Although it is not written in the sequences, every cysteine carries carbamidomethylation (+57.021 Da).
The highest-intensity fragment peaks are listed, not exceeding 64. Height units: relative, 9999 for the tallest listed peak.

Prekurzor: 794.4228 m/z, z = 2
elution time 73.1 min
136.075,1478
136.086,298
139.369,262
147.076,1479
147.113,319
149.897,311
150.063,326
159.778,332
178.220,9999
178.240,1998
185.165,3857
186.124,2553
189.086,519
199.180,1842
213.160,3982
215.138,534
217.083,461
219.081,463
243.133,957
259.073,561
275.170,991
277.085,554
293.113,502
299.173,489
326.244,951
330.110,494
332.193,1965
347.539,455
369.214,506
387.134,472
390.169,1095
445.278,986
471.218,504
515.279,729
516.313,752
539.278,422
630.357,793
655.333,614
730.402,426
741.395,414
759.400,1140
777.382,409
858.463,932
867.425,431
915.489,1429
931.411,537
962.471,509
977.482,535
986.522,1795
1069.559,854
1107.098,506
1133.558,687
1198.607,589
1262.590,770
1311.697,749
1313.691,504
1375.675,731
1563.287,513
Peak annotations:
- y1, 147.076
- y2, 275.170
- y3, 332.193
- y4, 445.278
- y5, 516.313
- y6, 630.357
- y7, 759.400
- y8, 858.463
- y9, 915.489
- y10, 986.522
- y11, 1133.558
- y12, 1262.590
- y13, 1375.675
- b2, 213.160
- b3, 326.244
- b13, 1313.691
- y7-H2O, 741.395
- y11-CH4SO, 1069.559
- y12-CH4SO, 1198.607
- y13-CH4SO, 1311.697
- a2, 185.165
- int. GK, 186.124
- int. LE-CO, 215.138
- int. M(+15.99)A, 219.081
- int. LE, 243.133
- int. EM(+15.99)-H2O, 259.073
- int. EM(+15.99), 277.085
- int. NAL, 299.173
- int. LEM(+15.99), 390.169
Candidate peptides: {"IVLEM(+15.99)AGVENALGKQ": "99%"}
Modifications: oxidation on M5
Calculated monoisotopic mass: 1586.8338 Da
Precursor mass error: -1.7 ppm
Neutral mass: 1586.831 Da

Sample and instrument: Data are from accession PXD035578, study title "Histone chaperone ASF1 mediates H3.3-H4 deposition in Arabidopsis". The analysed material came from Arabidopsis thaliana. Experimental condition: strain: Col-0; method: IP-MS, 140 min gradient, Orbitrap. Peptides were generated by digestion with trypsin. The fragments were produced by HCD.